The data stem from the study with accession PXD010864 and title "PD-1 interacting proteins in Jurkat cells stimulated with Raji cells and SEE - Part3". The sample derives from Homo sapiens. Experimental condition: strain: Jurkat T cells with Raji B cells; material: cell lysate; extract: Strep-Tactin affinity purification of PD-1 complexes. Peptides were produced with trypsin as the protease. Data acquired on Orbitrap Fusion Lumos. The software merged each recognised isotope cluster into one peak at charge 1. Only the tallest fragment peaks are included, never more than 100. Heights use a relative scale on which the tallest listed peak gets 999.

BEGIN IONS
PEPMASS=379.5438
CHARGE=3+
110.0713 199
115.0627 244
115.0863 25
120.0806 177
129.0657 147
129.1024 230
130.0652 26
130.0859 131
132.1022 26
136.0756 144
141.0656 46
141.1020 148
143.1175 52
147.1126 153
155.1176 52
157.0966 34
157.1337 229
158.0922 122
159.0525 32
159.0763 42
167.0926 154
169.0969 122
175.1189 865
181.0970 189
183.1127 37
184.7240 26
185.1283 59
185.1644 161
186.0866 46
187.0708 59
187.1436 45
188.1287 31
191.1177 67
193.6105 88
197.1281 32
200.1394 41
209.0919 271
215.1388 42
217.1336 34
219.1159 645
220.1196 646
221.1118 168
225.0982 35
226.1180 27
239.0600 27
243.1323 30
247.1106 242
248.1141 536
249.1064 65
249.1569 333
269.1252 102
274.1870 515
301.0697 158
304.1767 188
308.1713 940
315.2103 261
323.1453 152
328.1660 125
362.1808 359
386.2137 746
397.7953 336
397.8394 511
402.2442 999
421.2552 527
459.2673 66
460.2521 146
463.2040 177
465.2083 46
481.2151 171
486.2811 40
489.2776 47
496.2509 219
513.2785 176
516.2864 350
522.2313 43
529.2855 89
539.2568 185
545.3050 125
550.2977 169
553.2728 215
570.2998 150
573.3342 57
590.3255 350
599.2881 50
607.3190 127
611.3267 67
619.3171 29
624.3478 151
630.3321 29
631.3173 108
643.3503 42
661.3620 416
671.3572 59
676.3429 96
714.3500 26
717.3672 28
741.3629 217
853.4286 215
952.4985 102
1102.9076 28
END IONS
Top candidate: (cam)-LHLEGQQVR
Assignment confidence: weak
Could also be: LH(cam)LEGQQVR (very weak)
Measured neutral mass: 1135.610 Da
What each peak is for the leading candidate:
175.1189: y1
274.1870: y2
402.2442: y3
308.1713: b2
421.2552: b3
550.2977: b4
607.3190: b5
158.0922: y1-NH3
513.2785: y4-NH3
570.2998: y5-NH3
717.3672: b6-H2O
143.1175: a1
110.0713: immonium H